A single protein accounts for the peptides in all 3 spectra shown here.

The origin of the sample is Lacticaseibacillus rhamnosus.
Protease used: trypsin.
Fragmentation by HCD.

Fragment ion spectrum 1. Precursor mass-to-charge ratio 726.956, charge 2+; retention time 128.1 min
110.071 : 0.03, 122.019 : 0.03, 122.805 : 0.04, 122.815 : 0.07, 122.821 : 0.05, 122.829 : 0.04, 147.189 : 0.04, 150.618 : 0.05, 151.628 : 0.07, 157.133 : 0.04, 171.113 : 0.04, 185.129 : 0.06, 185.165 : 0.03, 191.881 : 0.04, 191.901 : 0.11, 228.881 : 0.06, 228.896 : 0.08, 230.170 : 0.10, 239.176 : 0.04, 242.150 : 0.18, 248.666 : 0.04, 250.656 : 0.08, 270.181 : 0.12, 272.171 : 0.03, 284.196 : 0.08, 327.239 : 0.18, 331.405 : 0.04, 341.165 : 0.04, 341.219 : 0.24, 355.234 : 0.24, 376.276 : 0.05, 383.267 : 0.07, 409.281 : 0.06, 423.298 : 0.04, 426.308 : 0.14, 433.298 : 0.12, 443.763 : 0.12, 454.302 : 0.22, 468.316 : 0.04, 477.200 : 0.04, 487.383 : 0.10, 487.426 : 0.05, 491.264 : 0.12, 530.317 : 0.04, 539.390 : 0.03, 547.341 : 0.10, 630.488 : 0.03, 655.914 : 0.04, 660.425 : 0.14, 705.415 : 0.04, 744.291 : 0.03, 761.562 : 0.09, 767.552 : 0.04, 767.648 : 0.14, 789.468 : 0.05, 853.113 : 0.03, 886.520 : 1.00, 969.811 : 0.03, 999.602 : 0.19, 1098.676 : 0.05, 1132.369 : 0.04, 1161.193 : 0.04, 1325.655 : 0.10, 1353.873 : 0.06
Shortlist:
1. AIGLVIPELNGK(tmt) (confident)
What each peak is: 157.133 = a2, 171.113 = internal IG, 185.129 = b2, 230.170 = whole tag, 242.150 = b3, 270.181 = internal GLV, 284.196 = internal IGL, 327.239 = a4, 355.234 = b4, 376.276 = y1, 383.267 = internal IGLV, 423.298 = internal LVIP, 426.308 = a5, 433.298 = y2, 443.763 = y6^2+, 454.302 = b5, 530.317 = y3-17, 547.341 = y3, 660.425 = y4, 789.468 = y5, 886.520 = y6, 999.602 = y7, 1098.676 = y8

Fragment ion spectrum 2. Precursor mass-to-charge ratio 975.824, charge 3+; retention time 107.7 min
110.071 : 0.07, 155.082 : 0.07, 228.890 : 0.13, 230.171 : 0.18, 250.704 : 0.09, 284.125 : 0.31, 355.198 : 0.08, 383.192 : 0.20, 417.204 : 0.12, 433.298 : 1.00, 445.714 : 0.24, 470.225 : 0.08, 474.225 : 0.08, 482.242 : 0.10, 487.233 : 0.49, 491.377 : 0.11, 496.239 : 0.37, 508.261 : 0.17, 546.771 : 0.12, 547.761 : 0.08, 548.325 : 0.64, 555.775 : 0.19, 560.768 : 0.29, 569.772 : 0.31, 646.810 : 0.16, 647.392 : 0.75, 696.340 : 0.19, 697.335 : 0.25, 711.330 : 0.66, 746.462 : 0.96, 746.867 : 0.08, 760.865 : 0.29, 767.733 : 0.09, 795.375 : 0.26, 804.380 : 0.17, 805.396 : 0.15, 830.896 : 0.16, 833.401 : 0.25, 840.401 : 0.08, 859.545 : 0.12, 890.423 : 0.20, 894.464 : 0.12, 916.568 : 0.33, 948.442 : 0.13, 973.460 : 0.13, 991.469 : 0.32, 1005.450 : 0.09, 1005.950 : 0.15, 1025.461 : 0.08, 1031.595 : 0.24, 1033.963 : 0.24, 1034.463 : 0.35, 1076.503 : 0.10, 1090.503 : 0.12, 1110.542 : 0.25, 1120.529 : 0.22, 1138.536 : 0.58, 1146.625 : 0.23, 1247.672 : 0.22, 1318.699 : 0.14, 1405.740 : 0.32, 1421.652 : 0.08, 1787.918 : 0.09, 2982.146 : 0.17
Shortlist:
1. (tmt)-YDSTHGTFPGEVSATDN(deam)GIVVDGK(tmt) (confident)
What each peak is: 110.071 = imm. H, 155.082 = internal PG, 230.171 = whole tag, 284.125 = internal PGE, 383.192 = internal PGEV, 417.204 = b5^2+, 433.298 = y2, 445.714 = b6^2+, 470.225 = internal PGEVS, 487.233 = b7-18^2+, 496.239 = b7^2+, 508.261 = b2, 548.325 = y3, 560.768 = b8-18^2+, 569.772 = b8^2+, 646.810 = b10^2+, 647.392 = y4, 696.340 = b4, 711.330 = b11^2+, 746.462 = y5, 760.865 = b12^2+, 795.375 = b13-18^2+, 804.380 = b13^2+, 830.896 = b14-18^2+, 833.401 = b5, 859.545 = y6, 890.423 = b6, 894.464 = y16^2+, 916.568 = y7, 973.460 = b7-18, 991.469 = b7, 1005.450 = b17^2+, 1005.950 = b17^2+ isotope, 1031.595 = y8, 1033.963 = b18^2+, 1034.463 = b18^2+ isotope, 1090.503 = b19^2+, 1110.542 = a8, 1120.529 = b8-18, 1138.536 = b8, 1146.625 = y9, 1247.672 = y10, 1318.699 = y11, 1405.740 = y12, 1421.652 = b11, 1787.918 = y16

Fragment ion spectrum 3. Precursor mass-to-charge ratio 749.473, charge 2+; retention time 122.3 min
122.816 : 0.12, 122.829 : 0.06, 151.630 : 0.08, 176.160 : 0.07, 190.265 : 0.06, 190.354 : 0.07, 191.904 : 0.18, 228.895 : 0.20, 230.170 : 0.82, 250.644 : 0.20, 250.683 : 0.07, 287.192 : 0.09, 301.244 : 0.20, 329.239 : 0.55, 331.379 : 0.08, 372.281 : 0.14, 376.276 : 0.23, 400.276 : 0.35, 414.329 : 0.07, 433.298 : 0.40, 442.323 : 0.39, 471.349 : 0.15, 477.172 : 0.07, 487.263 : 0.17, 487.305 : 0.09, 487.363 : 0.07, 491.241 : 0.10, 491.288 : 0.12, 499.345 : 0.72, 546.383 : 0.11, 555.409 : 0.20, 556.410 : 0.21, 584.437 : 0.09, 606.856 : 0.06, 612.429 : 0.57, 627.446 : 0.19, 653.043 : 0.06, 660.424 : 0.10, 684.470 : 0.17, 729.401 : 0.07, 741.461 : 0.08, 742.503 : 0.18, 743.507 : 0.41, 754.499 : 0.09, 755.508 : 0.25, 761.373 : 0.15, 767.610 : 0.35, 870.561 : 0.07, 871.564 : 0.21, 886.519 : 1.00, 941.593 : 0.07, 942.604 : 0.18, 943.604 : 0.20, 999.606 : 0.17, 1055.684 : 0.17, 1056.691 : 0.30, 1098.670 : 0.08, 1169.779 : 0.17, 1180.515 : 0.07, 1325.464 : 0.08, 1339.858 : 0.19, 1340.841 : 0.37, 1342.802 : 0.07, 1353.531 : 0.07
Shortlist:
1. (tmt)-GLVIPELNGK(tmt) (confident)
What each peak is: 230.170 = whole tag, 287.192 = b1, 372.281 = a2, 376.276 = y1, 400.276 = b2, 433.298 = y2, 471.349 = a3, 499.345 = b3, 584.437 = a4, 612.429 = b4, 660.424 = y4, 886.519 = y6, 999.606 = y7, 1098.670 = y8

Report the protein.
Glyceraldehyde-3-phosphate dehydrogenase (gap, A0A0E3CRJ7).

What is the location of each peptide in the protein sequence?
YDSTHGTFPGEVSATDNGIVVDGK (51-74), AIGLVIPELNGK (220-231), GLVIPELNGK (222-231).

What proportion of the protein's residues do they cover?
Residue count: 36 covered of 340 total (11%).